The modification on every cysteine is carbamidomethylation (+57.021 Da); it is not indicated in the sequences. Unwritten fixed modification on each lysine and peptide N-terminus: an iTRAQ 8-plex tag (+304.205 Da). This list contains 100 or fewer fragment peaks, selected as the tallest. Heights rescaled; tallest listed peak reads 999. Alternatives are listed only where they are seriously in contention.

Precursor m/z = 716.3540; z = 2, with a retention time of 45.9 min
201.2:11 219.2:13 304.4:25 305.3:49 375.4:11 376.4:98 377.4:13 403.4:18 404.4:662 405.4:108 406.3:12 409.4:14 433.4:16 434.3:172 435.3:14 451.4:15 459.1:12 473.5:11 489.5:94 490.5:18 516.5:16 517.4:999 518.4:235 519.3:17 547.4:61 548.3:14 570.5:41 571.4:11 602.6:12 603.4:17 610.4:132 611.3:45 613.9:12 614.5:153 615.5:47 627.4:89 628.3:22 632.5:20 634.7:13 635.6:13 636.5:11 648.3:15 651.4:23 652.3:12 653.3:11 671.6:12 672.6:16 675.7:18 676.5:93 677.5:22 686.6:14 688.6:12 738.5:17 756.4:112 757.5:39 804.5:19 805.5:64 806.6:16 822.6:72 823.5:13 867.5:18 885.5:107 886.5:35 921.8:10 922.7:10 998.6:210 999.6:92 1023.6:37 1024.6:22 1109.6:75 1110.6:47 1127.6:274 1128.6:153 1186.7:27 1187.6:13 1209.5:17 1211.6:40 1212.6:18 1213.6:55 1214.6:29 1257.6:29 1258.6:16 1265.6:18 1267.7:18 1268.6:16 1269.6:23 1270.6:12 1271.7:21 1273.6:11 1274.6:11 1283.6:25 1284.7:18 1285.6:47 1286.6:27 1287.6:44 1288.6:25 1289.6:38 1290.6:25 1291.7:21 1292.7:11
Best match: ELEEW[+31.9898]YAR (prob. 90%)
PTMs: dioxidation on W5
Elemental formula: C57[13C]7H94N15[15N]O21
Bonds covered: 7 of 7
Protein match: Clathrin light chain A (Clta, P08081)
Protein positions: 142-149
Order not fixed by the main ion series: none
Peak annotations: 627.4: y4 | 756.4: y5 | 885.5: y6 | 998.6: y7 | 434.3: b1 | 547.4: b2 | 676.5: b3 | 805.5: b4 | 1023.6: b5 | 1186.7: b6 | 1257.6: b7 | 610.4: y4-NH3 | 435.3: b1 iso1 | 548.3: b2 iso1 | 611.3: y4-NH3 iso1 | 628.3: y4 iso1 | 677.5: b3 iso1 | 757.5: y5 iso1 | 806.6: b4 iso1 | 886.5: y6 iso1 | 999.6: y7 iso1 | 1024.6: b5 iso1 | 1187.6: b6 iso1 | 1258.6: b7 iso1

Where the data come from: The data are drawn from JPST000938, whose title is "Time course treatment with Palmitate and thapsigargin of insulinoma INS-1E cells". Sampled organism(s): Rattus rattus. Sample conditions: material: INS-1E insulinoma cells; strain: INS-1E. Enzymatic digestion was performed using trypsin. Precursors were fragmented using CID; instrument: LTQ Orbitrap Velos. Fragments were measured at unit resolution, so match them within 0.5 m/z.